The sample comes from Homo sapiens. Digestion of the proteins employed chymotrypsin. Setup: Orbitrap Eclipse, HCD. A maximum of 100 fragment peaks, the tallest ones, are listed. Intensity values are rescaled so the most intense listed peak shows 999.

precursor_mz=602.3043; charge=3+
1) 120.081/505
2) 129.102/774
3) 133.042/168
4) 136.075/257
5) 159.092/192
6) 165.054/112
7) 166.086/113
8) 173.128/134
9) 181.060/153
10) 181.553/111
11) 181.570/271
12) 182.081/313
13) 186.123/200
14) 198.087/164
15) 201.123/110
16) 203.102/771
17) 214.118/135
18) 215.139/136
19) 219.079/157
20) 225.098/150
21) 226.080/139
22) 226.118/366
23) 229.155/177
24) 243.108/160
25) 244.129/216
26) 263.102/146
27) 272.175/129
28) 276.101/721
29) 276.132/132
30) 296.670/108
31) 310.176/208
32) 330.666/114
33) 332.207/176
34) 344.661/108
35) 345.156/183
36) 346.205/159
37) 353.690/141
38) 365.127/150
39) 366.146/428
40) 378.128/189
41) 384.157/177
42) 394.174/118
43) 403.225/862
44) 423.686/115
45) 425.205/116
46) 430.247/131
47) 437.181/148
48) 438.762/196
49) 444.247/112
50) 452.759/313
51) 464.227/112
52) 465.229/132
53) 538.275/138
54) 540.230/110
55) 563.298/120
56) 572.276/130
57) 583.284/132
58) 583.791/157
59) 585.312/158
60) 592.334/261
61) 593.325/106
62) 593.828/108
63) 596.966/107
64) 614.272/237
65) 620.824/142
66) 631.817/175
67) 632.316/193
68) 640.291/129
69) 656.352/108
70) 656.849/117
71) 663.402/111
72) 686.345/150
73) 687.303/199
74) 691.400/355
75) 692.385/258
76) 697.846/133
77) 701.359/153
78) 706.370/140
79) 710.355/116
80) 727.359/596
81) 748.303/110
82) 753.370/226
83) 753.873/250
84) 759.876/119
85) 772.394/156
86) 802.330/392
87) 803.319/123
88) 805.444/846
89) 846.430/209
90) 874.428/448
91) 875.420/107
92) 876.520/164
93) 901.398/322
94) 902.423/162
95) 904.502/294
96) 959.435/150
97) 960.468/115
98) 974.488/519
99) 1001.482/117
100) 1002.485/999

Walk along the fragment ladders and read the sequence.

The precursor's neutral mass is 1803.891 Da, given m/z 602.3043 and charge 3+.

y ladder (C-terminus first), start = water + proton (19.018):
y1 182.081: +163.063 = Y
y2 310.176: +128.095 = K
y3 425.205: +115.029 = D
y4 540.230: +115.025 = D
y5 687.303: +147.073 = F
y6 802.330: +115.027 = D
y7 901.398: +99.068 = V
How far from the last y ion to MH+? 903.50 = an unassigned stretch

b ions read from the N-terminal end; the starting point is a proton (1.007):
b? 592.334: +591.327 = an unassigned stretch
b? 691.400: +99.066 = V
b? 805.444: +114.044 = N
b? 904.502: +99.058 = V

So far the sequence reads <gap 591.327>VNVVDFDDKY, with masses in place of the unread parts.

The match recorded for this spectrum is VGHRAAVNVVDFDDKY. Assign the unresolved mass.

- VGHRAA: calculated 591.324, observed 591.327
Whole peptide: calculated 1803.890 Da, measured 1803.891.

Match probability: 99%
Peak assignments: 120.081 imm. F; 129.102 a2; 136.075 imm. Y; 182.081 y1; 296.670 b6 2+; 310.176 y2; 346.205 b7 2+; 378.128 int(DFD); 403.225 b8 2+; 425.205 y3; 444.247 b9-NH3 2+; 452.759 b9 2+; 540.230 y4; 592.334 b6; 663.402 a7; 687.303 y5; 691.400 b7; 802.330 y6; 805.444 b8; 876.520 a9; 901.398 y7; 904.502 b9